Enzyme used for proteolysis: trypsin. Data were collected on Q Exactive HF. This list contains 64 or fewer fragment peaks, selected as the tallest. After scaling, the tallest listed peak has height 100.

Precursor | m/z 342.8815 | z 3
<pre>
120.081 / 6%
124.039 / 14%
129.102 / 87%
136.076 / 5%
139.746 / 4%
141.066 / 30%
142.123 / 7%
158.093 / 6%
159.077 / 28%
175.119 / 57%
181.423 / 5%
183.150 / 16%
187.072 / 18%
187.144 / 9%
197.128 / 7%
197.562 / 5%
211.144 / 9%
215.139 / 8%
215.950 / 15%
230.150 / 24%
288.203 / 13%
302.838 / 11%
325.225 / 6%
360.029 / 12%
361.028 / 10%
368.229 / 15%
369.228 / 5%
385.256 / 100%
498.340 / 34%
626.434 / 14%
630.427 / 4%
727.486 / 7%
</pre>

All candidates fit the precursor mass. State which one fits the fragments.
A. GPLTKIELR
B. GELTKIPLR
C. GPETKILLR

B, which is GELTKIPLR. Tally of matched b and y ions: 2 for A, 7 for B and 2 for C.

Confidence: 99%
Fragment assignments: y1-NH3 (158.09) | a2 (159.08) | y1 (175.12) | int. IP-CO (183.15) | b2 (187.07) | int. LT-CO (187.14) | int. LT-H2O (197.13) | int. IP (211.14) | int. LT (215.14) | int. TK (230.15) | y2 (288.20) | y3-NH3 (368.23) | y3 (385.26) | y4 (498.34) | y5 (626.43) | y6 (727.49)